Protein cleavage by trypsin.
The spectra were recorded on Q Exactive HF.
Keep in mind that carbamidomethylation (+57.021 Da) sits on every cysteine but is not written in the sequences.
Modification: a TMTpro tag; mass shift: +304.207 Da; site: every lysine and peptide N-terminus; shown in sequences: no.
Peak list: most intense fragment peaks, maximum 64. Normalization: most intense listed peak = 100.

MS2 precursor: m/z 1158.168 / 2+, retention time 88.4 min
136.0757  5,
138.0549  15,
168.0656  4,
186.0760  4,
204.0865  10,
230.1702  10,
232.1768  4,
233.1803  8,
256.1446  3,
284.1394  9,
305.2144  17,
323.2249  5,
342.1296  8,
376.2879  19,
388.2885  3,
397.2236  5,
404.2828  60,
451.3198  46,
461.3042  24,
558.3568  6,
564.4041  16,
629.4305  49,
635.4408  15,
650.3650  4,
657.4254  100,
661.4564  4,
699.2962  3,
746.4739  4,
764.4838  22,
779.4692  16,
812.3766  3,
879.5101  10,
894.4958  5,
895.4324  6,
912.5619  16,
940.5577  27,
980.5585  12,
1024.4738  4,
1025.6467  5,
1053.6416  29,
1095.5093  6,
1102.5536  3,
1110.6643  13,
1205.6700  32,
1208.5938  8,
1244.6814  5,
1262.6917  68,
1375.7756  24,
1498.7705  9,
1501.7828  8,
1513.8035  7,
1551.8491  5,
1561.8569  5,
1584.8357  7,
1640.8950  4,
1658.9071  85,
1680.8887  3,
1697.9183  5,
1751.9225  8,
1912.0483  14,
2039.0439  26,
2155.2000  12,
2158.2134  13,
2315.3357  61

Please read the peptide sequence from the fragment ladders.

The precursor has m/z 1158.168 and charge 2+, which gives a neutral mass of 2314.321 Da.

Reading from the C-terminal end, the y series starts at water plus a proton (19.018):
y1 451.3198: +432.3020 = K(+304.21)
y2 564.4041: +113.0843 = L/I
y3 635.4408: +71.0367 = A
y4 764.4838: +129.0430 = E
y5 879.5101: +115.0263 = D
y6 980.5585: +101.0484 = T
y8 1205.6700: +225.1115 = possibly P + Q (order not shown)
y9 1262.6917: +57.0217 = G
y10 1375.7756: +113.0839 = L/I
y11 1561.8569: +186.0813 = W
y12 1658.9071: +97.0502 = P
y? 1912.0483: +253.1412 = possibly P + R (order not shown)
Mass difference, last y ion to MH+: 403.28 = V with the terminal +304.21

b ions, from the N-terminus, starting at a proton (1.007):
b1 404.2828: +403.2755 = V with the terminal +304.21
b2 461.3042: +57.0214 = G
b3 558.3568: +97.0526 = P
b4 657.4254: +99.0686 = V
b6 940.5577: +283.1323 = possibly P + W (order not shown)
b7 1053.6416: +113.0839 = L/I
b8 1110.6643: +57.0227 = G
b? 1551.8491: +441.1848 = an open gap
b? 1680.8887: +129.0396 = E
b? 1751.9225: +71.0338 = A
Remainder from the last b ion to MH+ minus water: 545.40 = possibly K(+304.21) + L/I (order not shown)

These steps get as far as VGPVPWLG{225.1115}TDEALK, leaving the gaps open. L is written for L/I.

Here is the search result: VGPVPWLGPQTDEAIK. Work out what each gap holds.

The gap of 225.1115 is PQ, calculated 225.111.
Calculated mass 2314.318 Da; observed 2314.321 Da.

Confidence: very strong, 99%
Peak assignments: 451.3198 (y1), 564.4041 (y2), 635.4408 (y3), 764.4838 (y4), 879.5101 (y5), 980.5585 (y6), 1205.6700 (y8), 1262.6917 (y9), 1375.7756 (y10), 1561.8569 (y11), 1658.9071 (y12), 1912.0483 (y15), 404.2828 (b1), 461.3042 (b2), 558.3568 (b3), 657.4254 (b4), 940.5577 (b6), 1053.6416 (b7), 1110.6643 (b8), 1551.8491 (b12), 1680.8887 (b13), 1751.9225 (b14), 746.4739 (y4-H2O), 1244.6814 (y9-H2O), 1640.8950 (y12-H2O), 376.2879 (a1), 629.4305 (a4), 912.5619 (a6), 1025.6467 (a7), 2315.3357 (precursor), 256.1446 (int. PW-CO), 284.1394 (int. PW), 397.2236 (int. PWL), 650.3650 (int. PVPWLG), 305.2144 (tag ion)